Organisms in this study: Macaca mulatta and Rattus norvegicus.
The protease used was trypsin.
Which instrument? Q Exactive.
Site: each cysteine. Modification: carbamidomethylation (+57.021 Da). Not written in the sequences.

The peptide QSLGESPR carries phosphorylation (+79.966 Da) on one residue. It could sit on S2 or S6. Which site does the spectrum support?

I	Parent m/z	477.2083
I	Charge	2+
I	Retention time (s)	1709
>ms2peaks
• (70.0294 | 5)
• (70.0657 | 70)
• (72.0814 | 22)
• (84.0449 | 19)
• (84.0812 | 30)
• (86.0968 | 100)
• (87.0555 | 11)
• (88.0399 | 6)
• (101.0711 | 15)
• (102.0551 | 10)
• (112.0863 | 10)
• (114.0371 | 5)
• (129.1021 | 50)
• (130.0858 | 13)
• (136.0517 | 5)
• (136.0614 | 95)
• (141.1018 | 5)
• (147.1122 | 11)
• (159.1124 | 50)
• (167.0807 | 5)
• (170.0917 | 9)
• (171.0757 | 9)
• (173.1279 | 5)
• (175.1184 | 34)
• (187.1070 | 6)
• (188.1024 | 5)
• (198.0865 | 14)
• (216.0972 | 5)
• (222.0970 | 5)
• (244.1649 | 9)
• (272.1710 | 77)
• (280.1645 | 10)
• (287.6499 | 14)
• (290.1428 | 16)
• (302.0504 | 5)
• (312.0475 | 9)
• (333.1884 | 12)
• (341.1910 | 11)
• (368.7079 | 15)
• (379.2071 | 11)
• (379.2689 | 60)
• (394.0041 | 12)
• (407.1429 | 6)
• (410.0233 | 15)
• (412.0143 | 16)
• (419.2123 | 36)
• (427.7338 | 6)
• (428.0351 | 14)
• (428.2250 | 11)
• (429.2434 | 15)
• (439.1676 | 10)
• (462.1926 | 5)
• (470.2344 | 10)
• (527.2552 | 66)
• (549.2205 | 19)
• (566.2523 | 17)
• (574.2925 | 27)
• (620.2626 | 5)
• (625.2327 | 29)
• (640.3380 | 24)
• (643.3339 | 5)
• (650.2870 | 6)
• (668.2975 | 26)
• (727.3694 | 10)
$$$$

b2 at 216.0972, y3 at 439.1676 and y5 at 625.2327 can be matched with the modification on S6, but not with it on S2. The peptide is QSLGES[+79.9663]PR, with the modification on S6.

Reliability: confident, 99%
Annotated peaks:
86.0968  imm. L/I
272.1710  y2
70.0657  imm. P
527.2552  y5-H3PO4
175.1184  y1
625.2327  y5
640.3380  y6-H3PO4
84.0449  imm. E-H2O
101.0711  a1
198.0865  b2-H2O
341.1910  y3-H3PO4
470.2344  y4-H3PO4
439.1676  y3
727.3694  y7-H3PO4
102.0551  imm. E
112.0863  imm. R-NH3
188.1024  a2
216.0972  b2